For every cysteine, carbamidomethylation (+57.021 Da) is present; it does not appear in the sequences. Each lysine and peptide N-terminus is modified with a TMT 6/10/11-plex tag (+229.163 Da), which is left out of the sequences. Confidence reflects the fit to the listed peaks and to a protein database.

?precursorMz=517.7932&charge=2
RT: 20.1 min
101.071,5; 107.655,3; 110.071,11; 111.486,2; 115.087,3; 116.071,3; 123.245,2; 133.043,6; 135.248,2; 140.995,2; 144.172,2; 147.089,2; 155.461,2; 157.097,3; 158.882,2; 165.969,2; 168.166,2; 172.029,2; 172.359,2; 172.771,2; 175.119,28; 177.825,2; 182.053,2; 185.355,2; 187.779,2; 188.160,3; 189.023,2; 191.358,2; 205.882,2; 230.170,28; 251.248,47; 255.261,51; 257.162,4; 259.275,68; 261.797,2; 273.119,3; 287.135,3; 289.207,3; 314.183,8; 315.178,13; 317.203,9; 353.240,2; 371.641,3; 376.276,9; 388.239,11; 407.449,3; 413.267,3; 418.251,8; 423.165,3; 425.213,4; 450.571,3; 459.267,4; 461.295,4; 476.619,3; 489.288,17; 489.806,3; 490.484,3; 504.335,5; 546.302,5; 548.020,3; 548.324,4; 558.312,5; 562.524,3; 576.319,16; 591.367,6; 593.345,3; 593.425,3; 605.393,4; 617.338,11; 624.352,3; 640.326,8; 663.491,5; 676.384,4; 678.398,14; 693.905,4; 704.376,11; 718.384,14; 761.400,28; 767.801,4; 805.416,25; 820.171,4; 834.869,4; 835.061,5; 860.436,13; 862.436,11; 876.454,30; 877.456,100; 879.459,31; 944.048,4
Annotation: 175.119 [y1 +R] | 459.267 [y4 +QGV] | 546.302 [y5 +S] | 617.338 [y6 +A] | 718.384 [y7 +T] | 317.203 [b1 +S] | 418.251 [b2 +T] | 489.288 [b3 +A] | 576.319 [b4 +S] | 704.376 [b5 +Q] | 761.400 [b6 +G] | 257.162 [y2-NH3] | 314.183 [y3-NH3] | 558.312 [b4-H2O] | 289.207 [a1] | 461.295 [a3] | 548.324 [a4] | 676.384 [a5] | 273.119 [SQG internal] | 287.135 [ASQ internal] | 101.071 [Imm-Q] | 230.170 [tag ion]
Ranking: {"STASQGVR": "99%"}
Mods: only the fixed ones; Molecular formula: C39[13C]4H76N13[15N]O15; Calculated mass: 1033.5719 Da; Precursor mass error: -0.1 ppm; Bond coverage: 7 of 7; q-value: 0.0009; From protein: NADH dehydrogenase [ubiquinone] 1 alpha subcomplex subunit 2 (MGAL_10B011234, A0A8B6D4K7); Residues: 24-31; Taxon: Mytilus galloprovincialis; Precursor neutral mass: 1033.572 Da

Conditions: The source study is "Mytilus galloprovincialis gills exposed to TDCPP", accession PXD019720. The sample was taken from Mytilus galloprovincialis. Conditions of this sample: run type: fraction series; material: gills; mixed conditions: control, solvent control (acetone) and TDCPP 10 µg/L at 7 and 28 days; extract: high pH reversed-phase peptide fraction; fraction: fraction 3. Proteolytic enzyme: trypsin. MS instrument: LTQ Orbitrap Elite.